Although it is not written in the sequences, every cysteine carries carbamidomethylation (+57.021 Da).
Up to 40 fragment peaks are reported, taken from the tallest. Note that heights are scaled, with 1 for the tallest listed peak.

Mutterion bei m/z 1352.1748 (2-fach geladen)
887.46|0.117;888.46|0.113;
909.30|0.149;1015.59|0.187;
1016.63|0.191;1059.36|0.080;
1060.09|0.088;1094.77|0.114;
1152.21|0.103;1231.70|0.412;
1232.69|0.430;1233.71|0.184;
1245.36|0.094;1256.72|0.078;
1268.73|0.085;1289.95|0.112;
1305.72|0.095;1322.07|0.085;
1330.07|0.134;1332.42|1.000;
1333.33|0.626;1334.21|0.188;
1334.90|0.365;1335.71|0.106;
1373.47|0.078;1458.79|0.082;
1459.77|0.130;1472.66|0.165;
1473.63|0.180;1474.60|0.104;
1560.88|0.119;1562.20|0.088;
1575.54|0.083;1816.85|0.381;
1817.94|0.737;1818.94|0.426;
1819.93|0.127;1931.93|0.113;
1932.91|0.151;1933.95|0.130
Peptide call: SESVIAGGADPCTGAVSESANLLSALAR (90%)
Mods: only the fixed ones | Calculated mass: 2702.3181 Da | Precursor mass error: +6.3 ppm | Explained intensity: 25% | Backbone bonds with an ion: 8 of 27 | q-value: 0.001 | Protein match: Uncharacterized protein (CHLRE_07g321400v5, A0A2K3DJ22) | Position in protein: 1746-1773 | Order not shown by the fragments: S1-I5, G7-A9, P11-T13, G14-A15, S17-E18, S19-R28
Marked peaks: 887.46: b10, 909.30: y18²⁺, 1015.59: y10, 1059.36: y22²⁺, 1094.77: y23²⁺, 1231.70: y12, 1373.47: b15, 1458.79: y15, 1472.66: b16, 1473.63: b16 iso1, 1816.85: y18, 1931.93: y19

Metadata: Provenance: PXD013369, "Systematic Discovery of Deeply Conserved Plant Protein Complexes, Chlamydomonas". The sample under study is from Chlamydomonas reinhardtii. Sample details: run type: fraction series; strain: UTEX 2337 (cell wall-less); material: whole cells; extract: nuclear extract (CelLytic PN kit); method: size exclusion fractionation (BioSep-SEC-s4000), Orbitrap Fusion; fraction: 14. Protein cleavage by trypsin. Fragments were measured at unit resolution, so match them within 0.5 m/z.